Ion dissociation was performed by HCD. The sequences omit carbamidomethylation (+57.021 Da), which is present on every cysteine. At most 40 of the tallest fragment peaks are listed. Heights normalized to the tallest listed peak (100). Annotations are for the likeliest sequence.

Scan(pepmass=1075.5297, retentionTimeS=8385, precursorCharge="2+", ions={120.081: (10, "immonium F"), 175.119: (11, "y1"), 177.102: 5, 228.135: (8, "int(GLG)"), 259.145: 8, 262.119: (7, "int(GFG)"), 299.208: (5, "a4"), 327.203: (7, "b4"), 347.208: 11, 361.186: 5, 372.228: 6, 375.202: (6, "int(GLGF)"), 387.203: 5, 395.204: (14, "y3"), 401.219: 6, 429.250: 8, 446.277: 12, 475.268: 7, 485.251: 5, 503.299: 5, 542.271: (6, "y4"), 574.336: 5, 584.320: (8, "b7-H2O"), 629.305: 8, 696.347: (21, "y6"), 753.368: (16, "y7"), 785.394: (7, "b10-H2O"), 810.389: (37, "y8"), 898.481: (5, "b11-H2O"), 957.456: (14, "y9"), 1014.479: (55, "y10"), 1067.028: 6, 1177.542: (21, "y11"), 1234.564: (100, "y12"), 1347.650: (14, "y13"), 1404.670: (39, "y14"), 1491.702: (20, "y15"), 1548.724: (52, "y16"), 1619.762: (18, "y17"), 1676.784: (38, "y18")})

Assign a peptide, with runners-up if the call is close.
VGLGFGAGSGIGYGFGGPGFGYR
Chance of being right: 99%

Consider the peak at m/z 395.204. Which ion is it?
You are looking at y3 at m/z 395.204, which corresponds to the last 3 residues (GYR), charge 1+.

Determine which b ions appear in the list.
b4.

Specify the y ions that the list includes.
y1, y3, y4, y6, y7, y8, y9, y10, y11, y12, y13, y14, y15, y16, y17 and y18.